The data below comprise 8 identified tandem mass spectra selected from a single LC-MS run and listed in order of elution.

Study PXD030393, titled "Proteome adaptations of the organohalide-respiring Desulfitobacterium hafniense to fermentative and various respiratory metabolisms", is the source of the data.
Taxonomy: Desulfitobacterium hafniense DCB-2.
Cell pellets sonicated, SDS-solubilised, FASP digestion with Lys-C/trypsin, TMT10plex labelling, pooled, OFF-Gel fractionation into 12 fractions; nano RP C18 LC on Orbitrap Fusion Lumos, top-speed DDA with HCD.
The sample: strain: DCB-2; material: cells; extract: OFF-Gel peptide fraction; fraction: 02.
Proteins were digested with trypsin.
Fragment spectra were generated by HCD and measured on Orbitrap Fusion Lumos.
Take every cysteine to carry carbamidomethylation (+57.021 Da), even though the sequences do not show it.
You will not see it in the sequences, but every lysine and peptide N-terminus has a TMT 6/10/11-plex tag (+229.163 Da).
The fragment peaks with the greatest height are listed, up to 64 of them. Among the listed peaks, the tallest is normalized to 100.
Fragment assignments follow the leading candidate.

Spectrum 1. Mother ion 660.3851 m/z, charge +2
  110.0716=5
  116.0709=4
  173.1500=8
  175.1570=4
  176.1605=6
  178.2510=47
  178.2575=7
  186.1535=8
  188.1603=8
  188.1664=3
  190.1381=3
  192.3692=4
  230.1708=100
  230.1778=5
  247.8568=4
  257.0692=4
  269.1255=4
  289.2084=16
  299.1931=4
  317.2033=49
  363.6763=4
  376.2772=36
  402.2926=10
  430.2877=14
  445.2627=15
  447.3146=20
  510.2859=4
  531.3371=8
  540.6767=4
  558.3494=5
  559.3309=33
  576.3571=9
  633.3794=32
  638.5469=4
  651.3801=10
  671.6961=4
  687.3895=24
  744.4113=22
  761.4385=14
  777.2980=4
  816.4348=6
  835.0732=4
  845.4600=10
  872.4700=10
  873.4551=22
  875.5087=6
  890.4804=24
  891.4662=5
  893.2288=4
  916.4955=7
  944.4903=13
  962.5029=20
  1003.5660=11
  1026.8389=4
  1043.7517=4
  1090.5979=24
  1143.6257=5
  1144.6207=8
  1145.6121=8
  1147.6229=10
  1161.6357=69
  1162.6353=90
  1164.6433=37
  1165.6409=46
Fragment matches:
* 230.1708 = tag ion
* 289.2084 = a1
* 317.2033 = b1
* 376.2772 = y1
* 402.2926 = a2
* 430.2877 = b2
* 447.3146 = y2
* 531.3371 = a3
* 558.3494 = y3-H2O
* 559.3309 = b3
* 576.3571 = y3
* 633.3794 = y4
* 651.3801 = p-H2O 2+
* 687.3895 = b4
* 744.4113 = b5
* 761.4385 = y5
* 845.4600 = a6
* 872.4700 = y6-H2O
* 873.4551 = b6
* 890.4804 = y6
* 916.4955 = a7
* 944.4903 = b7
* 1003.5660 = y7
Suggested sequence: SIEQGEAK
Confidence: 99%
Mods: only the fixed ones; Bond coverage: 7 of 7; Order taken from the database: none

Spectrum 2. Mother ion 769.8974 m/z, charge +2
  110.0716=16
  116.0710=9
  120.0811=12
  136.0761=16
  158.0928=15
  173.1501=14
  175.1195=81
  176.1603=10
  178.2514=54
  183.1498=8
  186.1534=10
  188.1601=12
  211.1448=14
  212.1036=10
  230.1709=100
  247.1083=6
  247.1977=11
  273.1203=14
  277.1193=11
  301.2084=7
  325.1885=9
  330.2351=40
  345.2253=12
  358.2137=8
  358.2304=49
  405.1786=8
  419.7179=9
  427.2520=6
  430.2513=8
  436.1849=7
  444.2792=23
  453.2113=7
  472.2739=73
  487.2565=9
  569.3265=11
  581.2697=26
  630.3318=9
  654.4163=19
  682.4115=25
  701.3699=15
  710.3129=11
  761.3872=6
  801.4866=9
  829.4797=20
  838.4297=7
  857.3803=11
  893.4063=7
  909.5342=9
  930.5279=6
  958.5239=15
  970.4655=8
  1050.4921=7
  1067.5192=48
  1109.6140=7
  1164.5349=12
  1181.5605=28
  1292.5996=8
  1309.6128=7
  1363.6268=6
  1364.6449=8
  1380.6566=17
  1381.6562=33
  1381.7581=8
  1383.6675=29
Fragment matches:
* 120.0811 = imm(F)
* 136.0761 = imm(Y)
* 158.0928 = y1-NH3
* 175.1195 = y1
* 183.1498 = int. PL-CO
* 211.1448 = int. PL
* 212.1036 = int. NP
* 230.1709 = tag ion
* 273.1203 = y2-NH3
* 277.1193 = int. FE
* 325.1885 = int. NPL
* 330.2351 = a1
* 358.2137 = int. PLF
* 358.2304 = b1
* 405.1786 = int. FEQ
* 436.1849 = y3-NH3
* 444.2792 = a2
* 453.2113 = y3
* 472.2739 = b2
* 487.2565 = int. PLFE
* 569.3265 = b3
* 581.2697 = y4
* 654.4163 = a4
* 682.4115 = b4
* 710.3129 = y5
* 761.3872 = p-NH3 2+
* 801.4866 = a5
* 829.4797 = b5
* 857.3803 = y6
* 930.5279 = a6
* 958.5239 = b6
* 970.4655 = y7
* 1050.4921 = y8-NH3
* 1067.5192 = y8
* 1164.5349 = y9-NH3
* 1181.5605 = y9
Suggested sequence: QNPLFEQYDR
Confidence: 99%
Mods: only the fixed ones; Bond coverage: 8 of 9; Order taken from the database: Y8-D9

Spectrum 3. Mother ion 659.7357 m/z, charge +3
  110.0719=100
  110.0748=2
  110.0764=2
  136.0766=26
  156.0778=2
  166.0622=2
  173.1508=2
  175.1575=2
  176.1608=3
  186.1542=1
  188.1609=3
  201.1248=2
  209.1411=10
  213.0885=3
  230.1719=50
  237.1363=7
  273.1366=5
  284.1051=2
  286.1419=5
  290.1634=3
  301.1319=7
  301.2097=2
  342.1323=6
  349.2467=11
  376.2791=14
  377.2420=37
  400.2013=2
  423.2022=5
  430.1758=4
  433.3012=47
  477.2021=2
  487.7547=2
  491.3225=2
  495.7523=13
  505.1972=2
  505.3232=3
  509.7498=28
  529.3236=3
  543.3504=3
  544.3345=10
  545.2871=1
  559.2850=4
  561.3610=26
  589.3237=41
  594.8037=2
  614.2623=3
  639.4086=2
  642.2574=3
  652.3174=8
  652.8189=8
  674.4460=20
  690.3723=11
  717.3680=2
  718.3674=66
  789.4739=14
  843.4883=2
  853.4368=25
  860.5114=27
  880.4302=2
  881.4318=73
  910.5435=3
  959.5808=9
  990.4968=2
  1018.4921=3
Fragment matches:
* 230.1719 = tag ion
* 301.2097 = b1
* 376.2791 = y1
* 505.3232 = y2
* 529.3236 = b3
Suggested sequence: ALDSLKLTGDEK
Confidence: 90%
Mods: only the fixed ones; Bond coverage: 4 of 11; Order taken from the database: L2-D3, S4-D10

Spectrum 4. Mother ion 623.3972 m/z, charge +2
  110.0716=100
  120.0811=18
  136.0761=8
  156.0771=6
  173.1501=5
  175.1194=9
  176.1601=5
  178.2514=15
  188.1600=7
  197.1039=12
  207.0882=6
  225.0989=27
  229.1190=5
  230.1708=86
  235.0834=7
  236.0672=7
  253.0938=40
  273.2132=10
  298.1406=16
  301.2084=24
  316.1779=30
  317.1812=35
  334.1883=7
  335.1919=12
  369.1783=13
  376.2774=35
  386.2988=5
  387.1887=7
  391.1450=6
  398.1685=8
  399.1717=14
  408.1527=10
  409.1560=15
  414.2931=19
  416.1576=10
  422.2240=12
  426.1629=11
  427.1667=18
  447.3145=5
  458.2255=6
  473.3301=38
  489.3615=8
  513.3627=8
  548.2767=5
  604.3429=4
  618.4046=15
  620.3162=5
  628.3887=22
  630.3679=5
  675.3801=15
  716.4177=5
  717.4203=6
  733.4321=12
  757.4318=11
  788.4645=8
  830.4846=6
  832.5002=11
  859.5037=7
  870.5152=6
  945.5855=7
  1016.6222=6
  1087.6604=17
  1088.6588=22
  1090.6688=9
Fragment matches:
* 230.1708 = tag ion
* 376.2774 = y1
* 489.3615 = y2
* 513.3627 = b3
* 618.4046 = y3
* 628.3887 = b4
* 733.4321 = y4
* 757.4318 = b5
* 870.5152 = b6
Suggested sequence: GLLDELK
Confidence: 85%
Lower-ranked matches: another sequence or form (prob. 15%)
Mods: only the fixed ones; Bond coverage: 4 of 6; Order taken from the database: G1-L3

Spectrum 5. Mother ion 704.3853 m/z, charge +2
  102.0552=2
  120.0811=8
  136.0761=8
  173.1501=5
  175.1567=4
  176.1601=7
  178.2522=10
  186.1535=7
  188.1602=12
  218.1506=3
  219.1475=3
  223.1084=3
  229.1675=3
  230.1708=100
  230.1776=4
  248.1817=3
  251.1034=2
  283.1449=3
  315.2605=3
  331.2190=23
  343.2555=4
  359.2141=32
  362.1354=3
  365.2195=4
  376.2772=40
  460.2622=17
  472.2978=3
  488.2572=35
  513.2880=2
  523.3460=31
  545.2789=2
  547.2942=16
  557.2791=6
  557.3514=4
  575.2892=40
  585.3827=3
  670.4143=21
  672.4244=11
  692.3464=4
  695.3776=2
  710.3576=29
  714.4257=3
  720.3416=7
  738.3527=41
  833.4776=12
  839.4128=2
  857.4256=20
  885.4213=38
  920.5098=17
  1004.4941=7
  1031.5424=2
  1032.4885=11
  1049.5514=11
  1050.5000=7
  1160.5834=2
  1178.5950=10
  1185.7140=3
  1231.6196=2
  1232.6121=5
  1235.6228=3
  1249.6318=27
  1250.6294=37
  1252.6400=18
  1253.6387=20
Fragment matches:
* 102.0552 = imm(E)
* 120.0811 = imm(F)
* 136.0761 = imm(Y)
* 223.1084 = int. SY-CO
* 230.1708 = tag ion
* 251.1034 = int. SY
* 331.2190 = a1
* 359.2141 = b1
* 376.2772 = y1
* 460.2622 = a2
* 488.2572 = b2
* 523.3460 = y2
* 547.2942 = a3
* 557.2791 = b3-H2O
* 575.2892 = b3
* 670.4143 = y3
* 695.3776 = p-H2O 2+
* 710.3576 = a4
* 720.3416 = b4-H2O
* 738.3527 = b4
* 833.4776 = y4
* 857.4256 = a5
* 885.4213 = b5
* 920.5098 = y5
* 1004.4941 = a6
* 1031.5424 = y6-H2O
* 1032.4885 = b6
* 1049.5514 = y6
Suggested sequence: EESYFFK
Confidence: 99%
Mods: only the fixed ones; Bond coverage: 6 of 6; Order taken from the database: none

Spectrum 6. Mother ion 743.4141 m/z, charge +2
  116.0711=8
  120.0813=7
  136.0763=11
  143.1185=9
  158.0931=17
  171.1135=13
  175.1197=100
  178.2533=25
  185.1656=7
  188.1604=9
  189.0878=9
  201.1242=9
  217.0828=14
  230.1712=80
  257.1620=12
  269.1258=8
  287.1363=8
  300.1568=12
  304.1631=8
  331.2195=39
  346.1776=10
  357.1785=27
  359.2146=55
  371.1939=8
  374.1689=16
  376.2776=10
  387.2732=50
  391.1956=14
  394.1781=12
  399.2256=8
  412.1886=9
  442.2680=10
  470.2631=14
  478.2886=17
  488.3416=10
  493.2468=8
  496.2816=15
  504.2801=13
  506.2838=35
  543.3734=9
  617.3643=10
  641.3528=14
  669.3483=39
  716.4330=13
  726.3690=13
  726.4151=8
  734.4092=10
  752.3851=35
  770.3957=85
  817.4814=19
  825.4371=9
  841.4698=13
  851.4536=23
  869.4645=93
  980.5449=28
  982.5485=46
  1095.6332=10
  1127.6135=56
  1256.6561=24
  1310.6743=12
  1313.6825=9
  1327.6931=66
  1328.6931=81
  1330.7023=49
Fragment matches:
* 120.0813 = imm(F)
* 136.0763 = imm(Y)
* 158.0931 = y1-NH3
* 175.1197 = y1
* 189.0878 = int. SE-CO
* 201.1242 = int. TV
* 217.0828 = int. SE
* 230.1712 = tag ion
* 287.1363 = y2-NH3
* 304.1631 = y2
* 331.2195 = a1
* 359.2146 = b1
* 374.1689 = y3-NH3
* 391.1956 = y3
* 394.1781 = int. FYT-H2O
* 412.1886 = int. FYT
* 478.2886 = a2
* 504.2801 = y4
* 506.2838 = b2
* 617.3643 = y5
* 641.3528 = a3
* 669.3483 = b3
* 716.4330 = y6
* 734.4092 = p-H2O 2+
* 752.3851 = b4-H2O
* 770.3957 = b4
* 817.4814 = y7
* 841.4698 = a5
* 851.4536 = b5-H2O
* 869.4645 = b5
* 980.5449 = y8
* 982.5485 = b6
* 1095.6332 = b7
* 1127.6135 = y9
Suggested sequence: EFYTVIISER
Confidence: 99%
Mods: only the fixed ones; Bond coverage: 9 of 9; Order taken from the database: none

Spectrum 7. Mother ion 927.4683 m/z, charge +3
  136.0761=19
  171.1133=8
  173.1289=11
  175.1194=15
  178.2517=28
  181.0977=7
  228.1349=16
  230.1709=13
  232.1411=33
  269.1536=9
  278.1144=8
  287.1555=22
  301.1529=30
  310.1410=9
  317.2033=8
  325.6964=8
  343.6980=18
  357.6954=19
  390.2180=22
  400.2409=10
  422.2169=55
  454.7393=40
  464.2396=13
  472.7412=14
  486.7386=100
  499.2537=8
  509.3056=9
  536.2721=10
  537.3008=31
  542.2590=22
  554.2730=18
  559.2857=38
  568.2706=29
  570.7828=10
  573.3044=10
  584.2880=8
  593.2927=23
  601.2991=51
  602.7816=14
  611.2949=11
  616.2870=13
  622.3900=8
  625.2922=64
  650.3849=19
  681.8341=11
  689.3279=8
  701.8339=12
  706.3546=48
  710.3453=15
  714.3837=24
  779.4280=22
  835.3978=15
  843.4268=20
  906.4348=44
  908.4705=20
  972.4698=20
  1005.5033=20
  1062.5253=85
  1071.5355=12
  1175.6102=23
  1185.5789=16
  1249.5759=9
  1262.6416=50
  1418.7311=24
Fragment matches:
* 136.0761 = imm(Y)
* 171.1133 = int. LG
* 175.1194 = y1
* 181.0977 = y3 2+
* 228.1349 = int. NL
* 230.1709 = tag ion
* 232.1411 = y2
* 278.1144 = int. YN
* 301.1529 = b3 2+
* 317.2033 = b1
* 357.6954 = b4 2+
* 400.2409 = b2-CH4SO
* 422.2169 = b5 2+
* 464.2396 = b2
* 486.7386 = b6 2+
* 537.3008 = b3-CH4SO
* 542.2590 = y5-NH3
* 559.2857 = y5
* 568.2706 = b7 2+
* 573.3044 = a3
* 601.2991 = b3
* 616.2870 = b8-H2O 2+
* 625.2922 = b8 2+
* 650.3849 = b4-CH4SO
* 681.8341 = b9 2+
* 689.3279 = y6-NH3
* 701.8339 = b10-NH3 2+
* 706.3546 = y6
* 710.3453 = b10 2+
* 714.3837 = b4
* 779.4280 = b5-CH4SO
* 835.3978 = y7
* 843.4268 = b5
* 906.4348 = y8
* 908.4705 = b6-CH4SO
* 972.4698 = b6
* 1005.5033 = y9
* 1062.5253 = y10
* 1071.5355 = b7-CH4SO
* 1175.6102 = y11
* 1185.5789 = b8-CH4SO
* 1249.5759 = b8
* 1262.6416 = y12
* 1418.7311 = y14
Suggested sequence: SM[Oxidation]HLEEYNLGVSIGVAEFPTEGR
Confidence: 99%
Mods: oxidation on M2; Bond coverage: 21 of 22; Order taken from the database: P19-T20

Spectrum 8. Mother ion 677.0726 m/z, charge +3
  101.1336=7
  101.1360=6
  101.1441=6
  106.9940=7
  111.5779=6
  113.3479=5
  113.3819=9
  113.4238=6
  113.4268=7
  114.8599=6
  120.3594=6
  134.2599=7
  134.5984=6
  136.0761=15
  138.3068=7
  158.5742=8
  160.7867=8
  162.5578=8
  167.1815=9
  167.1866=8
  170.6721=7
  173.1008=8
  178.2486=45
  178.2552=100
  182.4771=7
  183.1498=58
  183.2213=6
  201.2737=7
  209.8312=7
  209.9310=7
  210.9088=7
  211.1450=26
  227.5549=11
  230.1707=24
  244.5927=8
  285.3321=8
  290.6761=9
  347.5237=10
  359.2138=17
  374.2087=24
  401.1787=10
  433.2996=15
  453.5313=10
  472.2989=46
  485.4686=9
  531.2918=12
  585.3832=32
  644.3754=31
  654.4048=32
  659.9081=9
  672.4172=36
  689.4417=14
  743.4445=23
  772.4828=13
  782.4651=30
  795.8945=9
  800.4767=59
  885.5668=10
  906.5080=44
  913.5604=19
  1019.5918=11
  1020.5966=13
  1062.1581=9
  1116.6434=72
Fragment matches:
* 136.0761 = imm(Y)
* 183.1498 = int. IP-CO
* 211.1450 = int. IP
* 230.1707 = tag ion
* 359.2138 = b1
* 374.2087 = int. PIY
* 401.1787 = y3-NH3
* 472.2989 = b2
* 531.2918 = y4
* 585.3832 = b3
* 644.3754 = y5
* 654.4048 = b4-H2O
* 672.4172 = b4
* 743.4445 = y6
* 772.4828 = a5
* 782.4651 = b5-H2O
* 800.4767 = b5
* 885.5668 = a6
* 906.5080 = y7
* 913.5604 = b6
* 1019.5918 = y8
* 1020.5966 = y8 iso1
* 1116.6434 = y9
Suggested sequence: ELLSQIPIYVILNER
Confidence: 99%
Mods: only the fixed ones; Bond coverage: 11 of 14; Order taken from the database: L12-R15